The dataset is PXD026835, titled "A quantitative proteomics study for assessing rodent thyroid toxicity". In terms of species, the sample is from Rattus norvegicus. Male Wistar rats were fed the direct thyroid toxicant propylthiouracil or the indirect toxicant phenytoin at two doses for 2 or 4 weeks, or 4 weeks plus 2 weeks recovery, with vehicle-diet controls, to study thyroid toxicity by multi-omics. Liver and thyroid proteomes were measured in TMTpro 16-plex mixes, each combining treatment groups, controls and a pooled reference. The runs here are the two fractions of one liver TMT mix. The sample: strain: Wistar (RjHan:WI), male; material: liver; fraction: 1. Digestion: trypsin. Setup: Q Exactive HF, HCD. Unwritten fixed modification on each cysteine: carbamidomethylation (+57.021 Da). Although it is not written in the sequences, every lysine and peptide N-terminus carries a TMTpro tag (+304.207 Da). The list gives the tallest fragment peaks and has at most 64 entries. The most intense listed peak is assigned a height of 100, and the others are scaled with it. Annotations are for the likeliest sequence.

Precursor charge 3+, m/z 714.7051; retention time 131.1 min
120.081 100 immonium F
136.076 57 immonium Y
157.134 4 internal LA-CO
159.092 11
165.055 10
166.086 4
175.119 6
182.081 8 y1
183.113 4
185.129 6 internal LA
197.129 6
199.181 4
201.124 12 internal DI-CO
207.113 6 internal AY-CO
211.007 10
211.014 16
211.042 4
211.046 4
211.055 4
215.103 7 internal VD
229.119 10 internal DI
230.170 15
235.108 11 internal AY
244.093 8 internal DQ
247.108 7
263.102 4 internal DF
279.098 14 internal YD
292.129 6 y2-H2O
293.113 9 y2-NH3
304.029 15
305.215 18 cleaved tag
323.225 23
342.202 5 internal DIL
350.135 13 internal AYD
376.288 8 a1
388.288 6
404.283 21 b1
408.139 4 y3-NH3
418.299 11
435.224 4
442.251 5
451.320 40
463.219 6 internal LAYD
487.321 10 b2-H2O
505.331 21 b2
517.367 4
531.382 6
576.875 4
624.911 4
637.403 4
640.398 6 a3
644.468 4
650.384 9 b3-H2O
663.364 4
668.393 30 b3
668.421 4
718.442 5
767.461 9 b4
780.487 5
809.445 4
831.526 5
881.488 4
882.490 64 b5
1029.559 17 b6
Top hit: VTYVDFLAYDILDQY
Match confidence: 99%
Alternatives: -
Modifications: only the fixed ones
Elemental formula: C96[13C]7H149N17[15N]2O30
Calculated mass: 2141.0893 Da
Precursor mass error: +1.9 ppm
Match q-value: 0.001
Precursor neutral mass: 2141.093 Da